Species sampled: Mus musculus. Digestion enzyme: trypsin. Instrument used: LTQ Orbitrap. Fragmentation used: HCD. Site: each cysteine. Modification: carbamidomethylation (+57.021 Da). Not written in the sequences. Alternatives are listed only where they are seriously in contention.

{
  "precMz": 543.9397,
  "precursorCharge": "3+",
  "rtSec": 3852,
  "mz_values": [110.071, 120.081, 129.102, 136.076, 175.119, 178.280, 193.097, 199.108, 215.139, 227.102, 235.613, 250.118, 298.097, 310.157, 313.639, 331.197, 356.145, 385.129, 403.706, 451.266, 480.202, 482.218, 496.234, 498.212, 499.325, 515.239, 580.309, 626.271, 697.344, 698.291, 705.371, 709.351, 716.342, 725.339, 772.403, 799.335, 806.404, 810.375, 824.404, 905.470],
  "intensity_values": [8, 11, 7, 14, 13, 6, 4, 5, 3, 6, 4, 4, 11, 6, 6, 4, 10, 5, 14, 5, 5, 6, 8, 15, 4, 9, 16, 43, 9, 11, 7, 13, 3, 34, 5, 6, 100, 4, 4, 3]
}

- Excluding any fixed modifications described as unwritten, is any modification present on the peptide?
  No modifications to list.

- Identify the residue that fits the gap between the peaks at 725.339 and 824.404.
  Taking the difference yields 99.065, in agreement with valine (V), residue mass 99.068.

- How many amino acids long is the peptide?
  Residue count: 13.

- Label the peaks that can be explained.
  y1 +R 175.119
y3 +IY 451.266
y4 +E 580.309
y5 +E 709.351
y6 +P 806.404
y6(2+) 403.706
y7 +V 905.470
b2 +HC 298.097
b3 +S 385.129
b4 +L 498.212
b5 +Q 626.271
b5(2+) 313.639
b6 +V 725.339
b7 +V 824.404
b4-18 480.202
a6 697.344
int PE-28 199.108
int PE 227.102
int PEE 356.145
imm H 110.071
imm Y 136.076

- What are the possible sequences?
  HCSLQVVPEEIYR
Conf.: 0.99

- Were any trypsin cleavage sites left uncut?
  No missed sites.

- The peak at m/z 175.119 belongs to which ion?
  m/z 175.119: y1, the last residue (R), charge 1+.

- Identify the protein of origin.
  Protein scribble homolog (Scrib, Q80U72), residues 21 to 33.

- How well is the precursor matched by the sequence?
  Referenced to the computed m/z of 543.9400, the error is -0.5 ppm.